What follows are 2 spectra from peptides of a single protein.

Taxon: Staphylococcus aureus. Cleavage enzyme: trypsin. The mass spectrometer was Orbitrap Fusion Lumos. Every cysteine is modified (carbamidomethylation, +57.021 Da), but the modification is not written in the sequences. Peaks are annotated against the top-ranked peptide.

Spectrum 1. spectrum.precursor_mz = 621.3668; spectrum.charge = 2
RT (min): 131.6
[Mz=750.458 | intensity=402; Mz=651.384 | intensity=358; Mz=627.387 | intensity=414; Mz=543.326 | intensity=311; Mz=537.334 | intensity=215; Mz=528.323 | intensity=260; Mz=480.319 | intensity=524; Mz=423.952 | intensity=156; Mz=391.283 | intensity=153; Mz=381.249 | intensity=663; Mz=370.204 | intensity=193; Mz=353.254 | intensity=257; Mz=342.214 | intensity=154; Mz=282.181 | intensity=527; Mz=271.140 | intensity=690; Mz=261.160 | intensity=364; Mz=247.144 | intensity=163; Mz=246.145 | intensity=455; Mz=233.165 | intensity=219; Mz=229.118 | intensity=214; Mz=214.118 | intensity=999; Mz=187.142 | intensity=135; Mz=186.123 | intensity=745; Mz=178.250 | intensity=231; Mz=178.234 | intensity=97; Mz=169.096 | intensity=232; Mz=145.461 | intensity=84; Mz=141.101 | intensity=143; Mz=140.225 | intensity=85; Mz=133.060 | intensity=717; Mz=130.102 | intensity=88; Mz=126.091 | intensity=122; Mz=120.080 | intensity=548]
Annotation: immonium F = 120.08, y1 = 133.06, PA-CO internal = 141.10, PA internal = 169.10, a2 = 186.12, b2 = 214.12, y2-NH3 = 229.12, FL-CO internal = 233.17, y2 = 246.15, VF internal = 247.14, FL internal = 261.16, b3 = 271.14, PAL internal = 282.18, a4 = 342.21, b4 = 370.20, VPAL internal = 381.25, PALVV internal = 480.32, PALVVF internal = 627.39, b7 = 651.38, b8 = 750.46
Candidate sequences:
1. NVGVPALVVFLN, probability 99%

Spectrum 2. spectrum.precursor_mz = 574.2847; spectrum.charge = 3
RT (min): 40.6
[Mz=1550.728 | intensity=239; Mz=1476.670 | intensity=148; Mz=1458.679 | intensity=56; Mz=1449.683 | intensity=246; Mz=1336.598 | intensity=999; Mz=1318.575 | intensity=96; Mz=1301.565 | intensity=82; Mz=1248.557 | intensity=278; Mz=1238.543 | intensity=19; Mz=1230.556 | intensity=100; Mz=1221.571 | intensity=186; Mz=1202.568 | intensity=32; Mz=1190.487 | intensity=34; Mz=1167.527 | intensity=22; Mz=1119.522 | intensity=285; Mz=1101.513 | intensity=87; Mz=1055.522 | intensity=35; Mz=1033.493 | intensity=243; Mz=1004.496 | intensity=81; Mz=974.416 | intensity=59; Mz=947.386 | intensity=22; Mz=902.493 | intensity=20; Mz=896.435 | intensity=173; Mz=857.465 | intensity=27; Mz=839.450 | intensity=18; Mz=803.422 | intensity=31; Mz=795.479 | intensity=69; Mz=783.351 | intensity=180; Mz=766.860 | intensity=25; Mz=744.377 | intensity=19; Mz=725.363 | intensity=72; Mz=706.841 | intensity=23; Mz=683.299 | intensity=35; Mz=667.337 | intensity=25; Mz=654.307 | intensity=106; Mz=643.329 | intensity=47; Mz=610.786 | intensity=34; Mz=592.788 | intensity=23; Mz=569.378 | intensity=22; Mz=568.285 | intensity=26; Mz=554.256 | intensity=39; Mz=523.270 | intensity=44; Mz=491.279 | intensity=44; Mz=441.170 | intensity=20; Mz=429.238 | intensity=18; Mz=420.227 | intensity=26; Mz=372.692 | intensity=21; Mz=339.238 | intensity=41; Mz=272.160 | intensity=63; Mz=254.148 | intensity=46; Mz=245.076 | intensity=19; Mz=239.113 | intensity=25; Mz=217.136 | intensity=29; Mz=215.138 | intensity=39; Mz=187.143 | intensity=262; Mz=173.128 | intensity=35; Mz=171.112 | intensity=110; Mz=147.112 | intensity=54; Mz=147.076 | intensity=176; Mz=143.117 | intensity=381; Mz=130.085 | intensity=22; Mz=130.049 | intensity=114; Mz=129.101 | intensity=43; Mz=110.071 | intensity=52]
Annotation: immonium H = 110.07, y1-H2O = 129.10, y1-NH3 = 130.09, a2 = 143.12, y1 = 147.11, b2 = 171.11, IT-CO internal = 187.14, IT internal = 215.14, b3-H2O = 254.15, b3 = 272.16, N[Deamidated]TSH internal = 441.17, precursor-H2O+++ = 568.29, y5 = 654.31, y13-H2O++ = 766.86, y6 = 783.35, y7 = 896.44, y8 = 1033.49, y10 = 1221.57, y11 = 1336.60, y12 = 1449.68, y13 = 1550.73
Candidate sequences:
1. GITIN[Deamidated]TSHIEYQTDK, probability 99%

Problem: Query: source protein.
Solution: Elongation factor Tu (tuf, P64028).

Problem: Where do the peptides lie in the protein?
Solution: GITINTSHIEYQTDK (60-74), NVGVPALVVFLN (125-136).

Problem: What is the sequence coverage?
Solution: 27 of its 394 residues (7%).